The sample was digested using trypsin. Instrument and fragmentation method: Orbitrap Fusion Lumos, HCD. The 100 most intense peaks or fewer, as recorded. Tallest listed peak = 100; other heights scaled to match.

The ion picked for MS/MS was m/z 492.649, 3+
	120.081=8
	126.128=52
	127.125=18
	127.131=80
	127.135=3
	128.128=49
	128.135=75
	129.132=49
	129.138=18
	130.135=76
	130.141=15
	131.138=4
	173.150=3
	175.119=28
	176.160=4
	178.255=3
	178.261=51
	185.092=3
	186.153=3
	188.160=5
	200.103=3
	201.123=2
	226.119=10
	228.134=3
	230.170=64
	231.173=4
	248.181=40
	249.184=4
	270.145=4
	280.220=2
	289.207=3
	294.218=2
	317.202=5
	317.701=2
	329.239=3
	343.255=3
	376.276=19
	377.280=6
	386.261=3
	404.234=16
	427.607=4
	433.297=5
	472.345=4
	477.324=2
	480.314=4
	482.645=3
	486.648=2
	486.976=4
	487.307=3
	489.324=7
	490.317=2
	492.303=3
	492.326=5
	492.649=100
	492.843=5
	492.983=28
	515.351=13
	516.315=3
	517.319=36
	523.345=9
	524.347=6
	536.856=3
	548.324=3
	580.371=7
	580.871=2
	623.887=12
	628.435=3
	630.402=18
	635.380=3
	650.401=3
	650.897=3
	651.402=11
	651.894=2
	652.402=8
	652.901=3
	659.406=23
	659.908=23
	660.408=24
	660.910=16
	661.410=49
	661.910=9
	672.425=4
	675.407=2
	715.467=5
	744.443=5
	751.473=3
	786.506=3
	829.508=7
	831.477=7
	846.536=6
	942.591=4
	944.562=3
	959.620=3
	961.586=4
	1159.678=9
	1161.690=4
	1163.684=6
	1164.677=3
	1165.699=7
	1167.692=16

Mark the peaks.
126.128 [tag reporter], 127.125 [tag reporter], 127.131 [tag reporter], 127.135 [tag reporter], 128.128 [tag reporter], 128.135 [tag reporter], 129.132 [tag reporter], 129.138 [tag reporter], 130.135 [tag reporter], 130.141 [tag reporter], 131.138 [tag reporter], 175.119 [y1], 230.170 [intact tag], 231.173 [intact tag M+1], 289.207 [a1], 317.202 [b1], 404.234 [b2], 480.314 [y6(2+)], 486.648 [p-H2O(3+)], 486.976 [p-NH3(3+)], 487.307 [p-NH3(3+) M+1], 489.324 [a3], 492.649 [p(3+)], 492.983 [p(3+) M+1], 515.351 [y2-NH3], 517.319 [b3], 536.856 [y7(2+)], 580.371 [y8(2+)], 580.871 [y8(2+) M+1], 628.435 [y3-NH3], 630.402 [b4], 672.425 [internal-NSLK(+229.16)], 715.467 [y4-NH3], 744.443 [b5], 829.508 [y5-NH3], 831.477 [b6], 846.536 [y5], 942.591 [y6-NH3], 944.562 [b7], 959.620 [y6]

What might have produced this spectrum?
(+229.16)-SSLINSLK(+229.16)R 99%